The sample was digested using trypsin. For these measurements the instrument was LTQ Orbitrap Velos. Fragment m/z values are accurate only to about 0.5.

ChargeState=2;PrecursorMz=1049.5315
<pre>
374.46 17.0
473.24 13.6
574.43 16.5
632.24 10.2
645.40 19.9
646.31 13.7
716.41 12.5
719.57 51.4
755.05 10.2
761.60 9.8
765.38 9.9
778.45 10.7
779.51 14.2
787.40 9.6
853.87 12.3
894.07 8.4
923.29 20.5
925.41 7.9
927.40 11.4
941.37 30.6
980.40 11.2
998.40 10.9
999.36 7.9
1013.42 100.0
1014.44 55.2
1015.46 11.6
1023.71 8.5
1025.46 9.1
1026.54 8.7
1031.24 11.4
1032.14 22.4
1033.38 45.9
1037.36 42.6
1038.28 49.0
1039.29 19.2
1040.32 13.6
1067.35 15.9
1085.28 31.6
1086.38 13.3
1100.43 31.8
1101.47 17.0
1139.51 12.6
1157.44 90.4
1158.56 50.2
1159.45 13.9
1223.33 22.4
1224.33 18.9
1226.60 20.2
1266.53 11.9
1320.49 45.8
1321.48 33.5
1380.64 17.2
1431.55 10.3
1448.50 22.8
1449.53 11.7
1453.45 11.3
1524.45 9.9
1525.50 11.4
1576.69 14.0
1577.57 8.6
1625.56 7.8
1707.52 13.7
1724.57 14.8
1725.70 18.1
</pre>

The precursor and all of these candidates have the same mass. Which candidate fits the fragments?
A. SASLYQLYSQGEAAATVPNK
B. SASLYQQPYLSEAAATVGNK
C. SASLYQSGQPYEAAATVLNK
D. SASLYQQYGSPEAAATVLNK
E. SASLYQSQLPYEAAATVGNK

Choice D, SASLYQQYGSPEAAATVLNK. Matching the b and y ions to the spectrum gives 5 for A, 7 for B, 13 for C, 21 for D and 4 for E.

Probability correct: 99%
Peak assignments: y10 1013.42, y12 1157.44, y10 isotope 1014.44, y12 isotope 1158.56, y13 1320.49, y13 isotope 1321.48, y11 1100.43, b10 1085.28, b8 941.37, y14 1448.50, b8-18 923.29, y6 645.40, b17 isotope 1725.70, y11 isotope 1101.47, y5 574.43, b10-18 1067.35, b17 1724.57, y15 1576.69, b17-17 1707.52, y4 473.24, b10 isotope 1086.38, y12-18 1139.51, y7 716.41, y14 isotope 1449.53, b15 isotope 1525.50, b14 1453.45, b9-18 980.40, b9 998.40, b7 778.45, y14-17 1431.55, b6-18 632.24, b15 1524.45, y8 787.40, y15 isotope 1577.57, b9 isotope 999.36, b16 1625.56